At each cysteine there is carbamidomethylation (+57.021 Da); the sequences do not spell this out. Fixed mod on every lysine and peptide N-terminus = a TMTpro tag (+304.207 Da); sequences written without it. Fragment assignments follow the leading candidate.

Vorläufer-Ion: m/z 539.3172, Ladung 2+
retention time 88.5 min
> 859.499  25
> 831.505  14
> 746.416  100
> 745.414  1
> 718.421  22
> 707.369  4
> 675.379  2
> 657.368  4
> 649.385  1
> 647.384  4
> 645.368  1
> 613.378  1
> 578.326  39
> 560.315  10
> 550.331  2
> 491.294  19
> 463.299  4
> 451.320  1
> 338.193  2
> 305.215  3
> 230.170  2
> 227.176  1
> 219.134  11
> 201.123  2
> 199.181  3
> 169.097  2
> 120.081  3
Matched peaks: {"y2 +IS": 219.134, "b1 +W": 491.294, "b2 +S": 578.326, "b3 +P": 675.379, "b4 +A": 746.416, "b5 +I": 859.499, "y2-H2O": 201.123, "b2-H2O": 560.315, "b3-H2O": 657.368, "a1": 463.299, "a2": 550.331, "a3": 647.384, "a4": 718.421, "a5": 831.505, "internal PA": 169.097, "internal II-CO": 199.181, "internal II": 227.176, "whole tag": 305.215}
Match: WSPAIIS [0.98]
Mods: only the fixed ones | Molecular formula: C45[13C]7H81N9[15N]2O13 | Error: +0.7 ppm | Matched intensity: 94% | Backbone bonds with an ion: 5 of 6 | Species: Rattus norvegicus | Precursor neutral mass: 1076.620 Da

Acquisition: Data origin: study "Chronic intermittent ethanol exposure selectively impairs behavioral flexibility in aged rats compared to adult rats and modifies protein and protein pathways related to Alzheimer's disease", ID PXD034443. Sample source (organism): Rattus norvegicus. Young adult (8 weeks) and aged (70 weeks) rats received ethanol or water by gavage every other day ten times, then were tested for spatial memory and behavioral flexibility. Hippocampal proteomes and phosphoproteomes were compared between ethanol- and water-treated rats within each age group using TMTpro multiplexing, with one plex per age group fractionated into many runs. The sample: material: hippocampus; time: young adult (8 weeks old at start); tmt mix: ethanol gavage and water gavage rats; fraction: 11. enzyme=trypsin. Instrument | Q Exactive HF.